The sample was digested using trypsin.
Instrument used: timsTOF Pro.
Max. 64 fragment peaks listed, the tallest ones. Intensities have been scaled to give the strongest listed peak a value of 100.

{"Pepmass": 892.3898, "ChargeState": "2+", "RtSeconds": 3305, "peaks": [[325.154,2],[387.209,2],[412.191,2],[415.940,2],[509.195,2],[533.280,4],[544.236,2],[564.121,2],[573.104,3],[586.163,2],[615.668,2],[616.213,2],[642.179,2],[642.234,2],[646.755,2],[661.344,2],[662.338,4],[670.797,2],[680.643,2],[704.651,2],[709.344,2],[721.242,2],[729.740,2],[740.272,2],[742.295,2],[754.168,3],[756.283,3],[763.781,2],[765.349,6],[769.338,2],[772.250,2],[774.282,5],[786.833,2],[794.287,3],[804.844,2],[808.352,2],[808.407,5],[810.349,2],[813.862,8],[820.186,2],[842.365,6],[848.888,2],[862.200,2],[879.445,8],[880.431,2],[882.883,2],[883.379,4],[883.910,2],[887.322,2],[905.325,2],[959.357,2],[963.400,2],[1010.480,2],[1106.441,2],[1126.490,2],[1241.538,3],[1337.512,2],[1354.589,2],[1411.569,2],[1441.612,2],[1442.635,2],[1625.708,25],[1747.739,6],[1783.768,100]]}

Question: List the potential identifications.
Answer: TGPSSNDDMAFQFNPR [almost certain, 99%]

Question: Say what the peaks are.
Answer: 325.154: b(4)-H2O | 533.280: y(4) | 544.236: b(6) | 642.234: b(7)-NH3 | 661.344: y(5) | 756.283: b(8)-H2O | 774.282: b(8) | 804.844: y(14)-NH3(2+) | 808.407: y(6) | 879.445: y(7) | 883.379: precursor-H2O(2+) | 887.322: b(9)-H2O | 905.325: b(9) | 1010.480: y(8) | 1354.589: y(11) | 1441.612: y(12) | 1625.708: y(14) | 1783.768: precursor

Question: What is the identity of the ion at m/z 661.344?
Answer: The peak at m/z 661.344 comes from y(5), that is, the last 5 residues (QFNPR), charge 1+.